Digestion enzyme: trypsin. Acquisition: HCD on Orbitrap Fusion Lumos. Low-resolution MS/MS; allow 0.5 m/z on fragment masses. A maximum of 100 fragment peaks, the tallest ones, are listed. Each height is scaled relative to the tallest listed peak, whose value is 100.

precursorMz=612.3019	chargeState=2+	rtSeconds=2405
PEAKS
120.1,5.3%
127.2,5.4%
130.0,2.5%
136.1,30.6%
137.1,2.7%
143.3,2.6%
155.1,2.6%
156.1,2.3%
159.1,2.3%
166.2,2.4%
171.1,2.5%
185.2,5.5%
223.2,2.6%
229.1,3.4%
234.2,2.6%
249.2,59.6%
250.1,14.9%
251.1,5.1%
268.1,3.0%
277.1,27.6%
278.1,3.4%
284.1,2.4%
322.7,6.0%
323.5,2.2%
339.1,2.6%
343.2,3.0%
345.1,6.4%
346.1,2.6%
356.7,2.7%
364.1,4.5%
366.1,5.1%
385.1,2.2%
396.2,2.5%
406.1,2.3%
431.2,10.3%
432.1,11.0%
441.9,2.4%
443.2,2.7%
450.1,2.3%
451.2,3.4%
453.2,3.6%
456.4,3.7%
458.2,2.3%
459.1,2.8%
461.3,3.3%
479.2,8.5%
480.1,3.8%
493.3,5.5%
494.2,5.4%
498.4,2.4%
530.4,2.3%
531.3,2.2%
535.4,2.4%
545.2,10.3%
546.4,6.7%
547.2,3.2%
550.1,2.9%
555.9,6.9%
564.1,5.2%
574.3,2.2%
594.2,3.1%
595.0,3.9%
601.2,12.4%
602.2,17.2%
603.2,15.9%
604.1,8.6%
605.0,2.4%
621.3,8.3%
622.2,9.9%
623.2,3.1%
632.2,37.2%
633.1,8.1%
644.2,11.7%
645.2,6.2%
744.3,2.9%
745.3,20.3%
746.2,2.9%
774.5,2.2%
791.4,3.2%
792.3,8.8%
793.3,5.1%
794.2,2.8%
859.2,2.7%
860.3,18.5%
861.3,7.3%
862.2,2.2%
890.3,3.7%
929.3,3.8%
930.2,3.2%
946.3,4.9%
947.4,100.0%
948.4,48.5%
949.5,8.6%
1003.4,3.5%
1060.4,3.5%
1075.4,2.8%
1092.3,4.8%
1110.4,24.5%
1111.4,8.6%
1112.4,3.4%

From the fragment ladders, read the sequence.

Precursor neutral mass is 1222.589 Da (m/z 612.3019, charge state 2+).

y series, read from the C-terminus, beginning at water plus a proton (19.018):
y 185.2: +166.2 = a stretch that the mass alone does not identify
y 345.1: +159.9 = C(+57.02)
y 458.2: +113.1 = L/I
y 545.2: +87.0 = S
y 632.2: +87.0 = S
y 745.3: +113.1 = L/I
y 860.3: +115.0 = D
y 947.4: +87.1 = S
y 1110.4: +163.0 = Y
Intact peptide (MH+) less the final y ion: 113.2 = L/I

b-ion series, N-terminus onward, starting at 1.007 (a proton):
b2 277.1: +276.1 = a mass that would fit E + F, or E + M(+15.99), or L/I + Y
b3 364.1: +87.0 = S
b4 479.2: +115.1 = D

From these steps alone: LYSDLSSLC[+57.0215][166.2 Da]. L stands for leucine or isoleucine, which have the same mass.

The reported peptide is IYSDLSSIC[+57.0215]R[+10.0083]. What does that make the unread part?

166.2: R[+10.0083], 166.109 by calculation
The whole peptide comes to 1222.589 Da, against 1222.589 measured.

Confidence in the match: 0.99
Fragment assignments:
185.2 y1
345.1 y2
458.2 y3
545.2 y4
632.2 y5
745.3 y6
860.3 y7
947.4 y8
1110.4 y9
277.1 b2
364.1 b3
479.2 b4
574.3 b5-H2O
249.2 a2
451.2 a4
136.1 immonium Y
480.1 b4 isotope
633.1 y5 isotope
746.2 y6 isotope
948.4 y8 isotope
1111.4 y9 isotope